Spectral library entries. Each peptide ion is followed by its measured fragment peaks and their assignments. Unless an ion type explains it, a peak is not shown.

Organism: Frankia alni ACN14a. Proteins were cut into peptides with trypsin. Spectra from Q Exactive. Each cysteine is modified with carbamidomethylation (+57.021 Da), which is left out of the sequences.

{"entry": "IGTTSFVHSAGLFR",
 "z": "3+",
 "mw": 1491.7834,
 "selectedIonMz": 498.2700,
 "mz_values": [110.072, 120.081, 143.118, 171.113, 175.119, 305.160, 322.186, 385.209, 394.213, 560.797, 563.329, 611.320, 650.363, 681.349, 690.361, 787.420, 886.489, 1033.558],
 "intensity_values": [42, 81, 57, 53, 100, 12, 17, 32, 18, 13, 23, 13, 49, 11, 21, 61, 23, 14],
 "ion": ["imm(H)", "imm(F)", "a2", "b2", "y1", "y2-NH3", "y2", "y7-H2O++", "y7++", "y10++", "y5", "y11++", "y6", "y13-H2O++", "y13++", "y7", "y8", "y9"]}
How sure: high